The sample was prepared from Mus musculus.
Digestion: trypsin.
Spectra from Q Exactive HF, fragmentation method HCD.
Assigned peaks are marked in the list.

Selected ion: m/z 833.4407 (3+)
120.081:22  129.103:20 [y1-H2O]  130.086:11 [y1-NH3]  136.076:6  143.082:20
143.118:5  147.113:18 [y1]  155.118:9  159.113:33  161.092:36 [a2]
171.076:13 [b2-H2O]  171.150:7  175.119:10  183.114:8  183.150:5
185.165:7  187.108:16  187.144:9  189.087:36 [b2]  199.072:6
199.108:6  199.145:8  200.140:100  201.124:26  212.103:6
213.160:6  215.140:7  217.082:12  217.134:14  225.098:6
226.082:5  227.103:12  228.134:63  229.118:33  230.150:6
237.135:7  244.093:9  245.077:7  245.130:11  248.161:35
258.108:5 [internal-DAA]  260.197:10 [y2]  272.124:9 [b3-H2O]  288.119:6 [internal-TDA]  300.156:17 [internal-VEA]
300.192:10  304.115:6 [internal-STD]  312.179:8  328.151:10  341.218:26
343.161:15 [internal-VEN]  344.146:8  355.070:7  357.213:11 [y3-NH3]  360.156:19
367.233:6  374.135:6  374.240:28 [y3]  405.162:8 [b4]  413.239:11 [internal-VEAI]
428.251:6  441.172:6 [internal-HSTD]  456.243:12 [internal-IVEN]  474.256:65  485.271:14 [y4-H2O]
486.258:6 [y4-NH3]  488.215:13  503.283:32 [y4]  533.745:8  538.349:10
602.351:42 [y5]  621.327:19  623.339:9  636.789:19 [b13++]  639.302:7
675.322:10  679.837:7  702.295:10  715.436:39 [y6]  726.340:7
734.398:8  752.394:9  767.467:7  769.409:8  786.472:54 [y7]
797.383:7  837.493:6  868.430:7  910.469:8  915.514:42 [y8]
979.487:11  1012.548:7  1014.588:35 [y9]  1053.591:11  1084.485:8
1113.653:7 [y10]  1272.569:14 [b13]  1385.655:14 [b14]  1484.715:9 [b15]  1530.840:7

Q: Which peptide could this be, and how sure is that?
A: TSTDAASVVHSTDLVVEAIVENLK
ID confidence: almost certain, 99%

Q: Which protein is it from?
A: Hydroxyacyl-coenzyme A dehydrogenase, mitochondrial (Hadh, Q61425), residues 102 to 125.

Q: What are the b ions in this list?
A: b2, b4, b13, b14 and b15.

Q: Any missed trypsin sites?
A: No site was missed.

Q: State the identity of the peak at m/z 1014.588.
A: For m/z 1014.588, the assignment is y9: the last 9 residues (VEAIVENLK), charge 1+.